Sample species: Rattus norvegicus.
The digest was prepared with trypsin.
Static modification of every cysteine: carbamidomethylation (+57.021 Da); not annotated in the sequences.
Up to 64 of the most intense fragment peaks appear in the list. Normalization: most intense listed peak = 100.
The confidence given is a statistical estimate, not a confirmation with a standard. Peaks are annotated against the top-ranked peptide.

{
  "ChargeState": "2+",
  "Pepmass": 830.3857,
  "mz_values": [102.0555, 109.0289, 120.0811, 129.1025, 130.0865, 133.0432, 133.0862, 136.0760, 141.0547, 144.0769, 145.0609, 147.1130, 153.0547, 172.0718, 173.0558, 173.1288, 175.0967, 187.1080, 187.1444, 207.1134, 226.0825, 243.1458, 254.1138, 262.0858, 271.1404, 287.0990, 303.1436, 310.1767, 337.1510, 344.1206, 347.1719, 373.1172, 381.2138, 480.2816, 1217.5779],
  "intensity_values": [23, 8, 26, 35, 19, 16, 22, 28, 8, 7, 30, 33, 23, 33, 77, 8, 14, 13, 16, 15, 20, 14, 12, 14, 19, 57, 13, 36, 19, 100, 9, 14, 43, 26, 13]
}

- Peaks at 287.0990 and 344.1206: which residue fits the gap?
  The gap amounts to 57.0216; the matching residue is glycine (G) at residue mass 57.0215.

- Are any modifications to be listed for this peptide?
  Yes, it bears carbamylation on the N-terminus.

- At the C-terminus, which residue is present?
  Lysine, written K.

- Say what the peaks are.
  102.0555 (imm(E)), 120.0811 (imm(F)), 129.1025 (y1-H2O), 130.0865 (y1-NH3), 133.0432 (imm(C(cam))), 136.0760 (imm(Y)), 144.0769 (internal NG-CO), 145.0609 (a1), 147.1130 (y1), 172.0718 (internal NG), 173.0558 (b1), 262.0858 (internal CT), 271.1404 (internal NGV), 287.0990 (b2), 310.1767 (y2), 344.1206 (b3), 381.2138 (y3), 480.2816 (y4), 1217.5779 (y10)

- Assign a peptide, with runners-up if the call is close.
  [+43.0058]-ENGVCTEFSLVAYK [90%]

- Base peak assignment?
  m/z 344.1206 represents b3, namely the first 3 residues (ENG), charge 1+.